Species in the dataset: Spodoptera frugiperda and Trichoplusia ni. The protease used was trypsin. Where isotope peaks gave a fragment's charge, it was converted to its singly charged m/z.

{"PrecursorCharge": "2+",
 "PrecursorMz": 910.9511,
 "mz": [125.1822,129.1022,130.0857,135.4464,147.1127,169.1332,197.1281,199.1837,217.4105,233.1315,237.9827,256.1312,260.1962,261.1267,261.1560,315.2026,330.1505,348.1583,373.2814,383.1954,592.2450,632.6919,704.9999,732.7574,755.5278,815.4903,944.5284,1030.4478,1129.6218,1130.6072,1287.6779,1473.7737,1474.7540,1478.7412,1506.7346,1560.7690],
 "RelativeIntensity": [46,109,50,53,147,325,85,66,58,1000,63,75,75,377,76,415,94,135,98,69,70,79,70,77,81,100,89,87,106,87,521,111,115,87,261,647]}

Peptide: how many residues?
17 residues in total.

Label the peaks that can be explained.
y1 +K 147.11, y2 +L 260.20, y3 +L 373.28, y7 815.49, y8 +E 944.53, y12 1287.68, y15 +SAD 1560.77, b2 +M[Oxidation]I 261.13, b3 +S 348.16, y1-18 129.10, y1-17 130.09, b2-64 197.13, b3-18 330.15, a2 233.13

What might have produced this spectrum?
  M[Oxidation]ISADGTGQEEALELLK (confidence 0.99)

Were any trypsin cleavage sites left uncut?
The peptide contains none.

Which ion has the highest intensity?
That's a2 at m/z 233.1315, in other words the first 2 residues (MI), charge 1+, minus CO.